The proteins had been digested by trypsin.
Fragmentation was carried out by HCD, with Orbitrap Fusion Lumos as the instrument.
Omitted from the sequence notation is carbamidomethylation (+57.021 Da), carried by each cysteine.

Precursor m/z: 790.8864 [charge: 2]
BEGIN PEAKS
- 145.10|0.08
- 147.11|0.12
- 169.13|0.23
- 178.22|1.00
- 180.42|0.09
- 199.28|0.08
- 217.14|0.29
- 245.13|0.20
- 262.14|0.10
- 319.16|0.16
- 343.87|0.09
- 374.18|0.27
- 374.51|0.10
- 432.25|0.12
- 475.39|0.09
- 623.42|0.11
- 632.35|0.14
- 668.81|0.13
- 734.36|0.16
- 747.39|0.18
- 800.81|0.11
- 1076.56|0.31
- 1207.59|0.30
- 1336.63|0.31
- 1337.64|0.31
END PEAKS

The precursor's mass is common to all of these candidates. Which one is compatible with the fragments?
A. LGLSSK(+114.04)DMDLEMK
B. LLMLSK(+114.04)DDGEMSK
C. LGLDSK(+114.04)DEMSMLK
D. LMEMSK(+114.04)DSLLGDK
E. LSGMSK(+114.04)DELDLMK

LMEMSK(+114.04)DSLLGDK, choice D. Matching b and y ions: 2 for A, 2 for B, 2 for C, 12 for D and 2 for E.

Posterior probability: 99%
Peak annotations:
- y1, 147.11
- y2, 262.14
- y3, 319.16
- y4, 432.25
- y6, 632.35
- y7, 747.39
- y9, 1076.56
- y10, 1207.59
- y11, 1336.63
- y12++, 734.36
- b2, 245.13
- b3, 374.18
- a2, 217.14
- y11 13C, 1337.64